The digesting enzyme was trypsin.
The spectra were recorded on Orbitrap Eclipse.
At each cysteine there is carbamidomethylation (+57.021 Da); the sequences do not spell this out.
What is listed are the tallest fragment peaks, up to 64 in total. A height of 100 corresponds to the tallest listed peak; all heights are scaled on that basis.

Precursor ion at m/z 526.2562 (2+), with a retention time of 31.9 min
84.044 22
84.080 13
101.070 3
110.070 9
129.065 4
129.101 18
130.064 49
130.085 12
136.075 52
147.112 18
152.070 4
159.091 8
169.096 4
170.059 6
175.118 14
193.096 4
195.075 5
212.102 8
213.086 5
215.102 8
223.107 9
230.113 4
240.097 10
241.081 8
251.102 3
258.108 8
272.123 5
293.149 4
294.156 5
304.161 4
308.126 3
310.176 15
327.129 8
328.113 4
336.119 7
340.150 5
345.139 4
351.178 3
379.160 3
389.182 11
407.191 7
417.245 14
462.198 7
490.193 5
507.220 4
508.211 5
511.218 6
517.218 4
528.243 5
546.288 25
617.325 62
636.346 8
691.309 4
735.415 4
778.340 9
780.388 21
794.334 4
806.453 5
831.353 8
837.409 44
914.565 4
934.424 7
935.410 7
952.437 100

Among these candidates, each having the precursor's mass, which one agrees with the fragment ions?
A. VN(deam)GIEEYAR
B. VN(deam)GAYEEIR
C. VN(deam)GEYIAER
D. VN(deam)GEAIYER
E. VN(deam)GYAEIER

Answer: E
The b and y ions that match come to 6 for A, 8 for B, 7 for C, 7 for D and 10 for E.

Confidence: high
Fragment ions:
y1: 175.118
y2: 304.161
y3: 417.245
y4: 546.288
y5: 617.325
y6: 780.388
y7: 837.409
y8: 952.437
b2: 215.102
b3: 272.123
y8-H2O: 934.424
y8-NH3: 935.410
internal N(deam)GY: 336.119
imm. E-H2O: 84.044
imm. Y: 136.075